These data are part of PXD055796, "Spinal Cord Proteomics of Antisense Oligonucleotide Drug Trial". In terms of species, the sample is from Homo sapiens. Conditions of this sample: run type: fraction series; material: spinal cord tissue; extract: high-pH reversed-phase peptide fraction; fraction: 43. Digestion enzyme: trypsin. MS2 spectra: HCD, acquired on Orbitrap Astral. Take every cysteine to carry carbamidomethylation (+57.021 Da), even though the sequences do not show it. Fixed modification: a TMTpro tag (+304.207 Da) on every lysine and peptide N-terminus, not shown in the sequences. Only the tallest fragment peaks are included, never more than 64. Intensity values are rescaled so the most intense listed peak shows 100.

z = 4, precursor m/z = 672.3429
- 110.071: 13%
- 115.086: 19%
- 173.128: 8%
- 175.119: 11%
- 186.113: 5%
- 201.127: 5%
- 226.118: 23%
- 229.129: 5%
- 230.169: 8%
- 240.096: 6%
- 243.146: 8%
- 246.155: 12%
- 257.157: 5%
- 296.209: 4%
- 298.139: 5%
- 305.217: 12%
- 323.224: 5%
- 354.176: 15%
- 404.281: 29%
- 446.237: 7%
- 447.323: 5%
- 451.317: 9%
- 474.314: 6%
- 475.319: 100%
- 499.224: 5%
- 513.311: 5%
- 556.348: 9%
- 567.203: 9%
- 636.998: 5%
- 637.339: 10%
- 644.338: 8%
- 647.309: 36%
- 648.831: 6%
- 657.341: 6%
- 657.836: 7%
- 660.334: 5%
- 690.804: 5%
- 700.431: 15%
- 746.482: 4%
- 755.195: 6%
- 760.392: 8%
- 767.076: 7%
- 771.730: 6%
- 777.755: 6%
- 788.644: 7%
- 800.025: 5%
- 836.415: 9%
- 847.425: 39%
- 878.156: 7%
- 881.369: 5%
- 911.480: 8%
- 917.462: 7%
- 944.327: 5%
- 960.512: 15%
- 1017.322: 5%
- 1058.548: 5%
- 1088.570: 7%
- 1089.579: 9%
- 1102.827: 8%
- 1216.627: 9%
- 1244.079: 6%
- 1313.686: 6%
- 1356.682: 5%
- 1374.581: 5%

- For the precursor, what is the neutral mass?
  2685.342 Da [(m/z − 1.00728) × 4].

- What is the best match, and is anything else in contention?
  - VAPQQDDLDSPQQISISNAEAR, probability 99%

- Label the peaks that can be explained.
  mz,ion
175.12,y1
226.12,int PQ
229.13,y2-NH3
246.16,y2
305.22,intact tag
354.18,int PQQ
404.28,b1
446.24,y4
447.32,a2
475.32,b2
647.31,y6
648.83,y12-NH3^2
657.34,y12^2
700.43,b4
760.39,y7
847.43,y8
960.51,y9
1058.55,b7
1088.57,y10
1089.58,y10 isotope
1216.63,y11
1313.69,y12